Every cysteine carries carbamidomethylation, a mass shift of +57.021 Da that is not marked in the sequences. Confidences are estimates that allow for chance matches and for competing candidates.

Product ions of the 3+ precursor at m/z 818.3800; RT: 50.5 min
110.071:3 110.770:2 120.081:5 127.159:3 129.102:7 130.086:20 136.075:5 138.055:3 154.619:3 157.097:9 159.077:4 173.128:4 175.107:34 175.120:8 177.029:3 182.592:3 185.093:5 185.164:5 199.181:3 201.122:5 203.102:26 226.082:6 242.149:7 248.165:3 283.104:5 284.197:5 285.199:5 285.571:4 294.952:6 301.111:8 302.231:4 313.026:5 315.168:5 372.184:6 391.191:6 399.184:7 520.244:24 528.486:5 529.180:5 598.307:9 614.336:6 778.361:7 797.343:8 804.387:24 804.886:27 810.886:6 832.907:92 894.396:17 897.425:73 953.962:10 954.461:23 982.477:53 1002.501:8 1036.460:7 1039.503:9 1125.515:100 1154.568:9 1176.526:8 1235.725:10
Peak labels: y1 = 175.120; y3 = 391.191; y4 = 520.244; b5-H2O = 529.180; y10^2 = 598.307; y13^2 = 804.387; y13^2 M+1 = 804.886; y14^2 = 832.907; y15^2 = 897.425; y16^2 = 953.962; y17^2 = 982.477; y9 = 1039.503
Top candidate: [Carbamyl]-TCGQGLEGPWERPPPLDESER
Reliability: confident, 99%
Formula: C103H157N31O37S; Calculated mass: 2452.1077 Da; Bonds covered: 10 of 20; From protein: Protein phosphatase 1 regulatory subunit 1B (PPP1R1B, Q9UD71)

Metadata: Source species: Homo sapiens. Dissociation method: HCD.